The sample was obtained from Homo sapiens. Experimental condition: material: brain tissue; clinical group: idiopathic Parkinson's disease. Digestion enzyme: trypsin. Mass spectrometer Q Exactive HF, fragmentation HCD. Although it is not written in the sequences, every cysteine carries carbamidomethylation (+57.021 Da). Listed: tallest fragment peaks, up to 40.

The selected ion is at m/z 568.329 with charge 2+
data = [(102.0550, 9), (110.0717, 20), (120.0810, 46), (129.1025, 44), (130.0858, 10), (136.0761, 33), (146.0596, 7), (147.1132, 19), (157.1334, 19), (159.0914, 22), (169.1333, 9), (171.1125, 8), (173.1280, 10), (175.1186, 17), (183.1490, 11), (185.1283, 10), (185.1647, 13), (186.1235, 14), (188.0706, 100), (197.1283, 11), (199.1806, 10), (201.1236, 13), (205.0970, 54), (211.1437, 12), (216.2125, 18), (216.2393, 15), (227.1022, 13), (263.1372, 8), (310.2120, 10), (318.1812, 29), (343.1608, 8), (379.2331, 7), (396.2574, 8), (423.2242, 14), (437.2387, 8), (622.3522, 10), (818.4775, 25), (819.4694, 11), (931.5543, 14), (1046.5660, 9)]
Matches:
* GKPLPEPVLW | 0.99
PTMs: none | Elemental formula: C56H86N12O13 | Theoretical neutral mass: 1134.6437 Da | Intensity explained: 31% | Backbone bonds with an ion: 5 of 9 | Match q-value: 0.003 | Protein's organism: Homo sapiens | Neutral mass: 1134.643 Da | Order taken from the database: G1-K2, P3-L4, P5-E6, P7-V8
Assignments:
| m/z | ion |
|---|---|
| 205.0970 | y1 |
| 318.1812 | y2 |
| 818.4775 | b8 |
| 159.0914 | imm(W) |
| 423.2242 | internal PEPV |
| 186.1235 | b2 |
| 931.5543 | b9 |
| 310.2120 | internal PVL |
| 622.3522 | b6 |
| 102.0550 | imm(E) |
| 437.2387 | internal PLPE |
| 396.2574 | b4 |
| 379.2331 | b4-NH3 |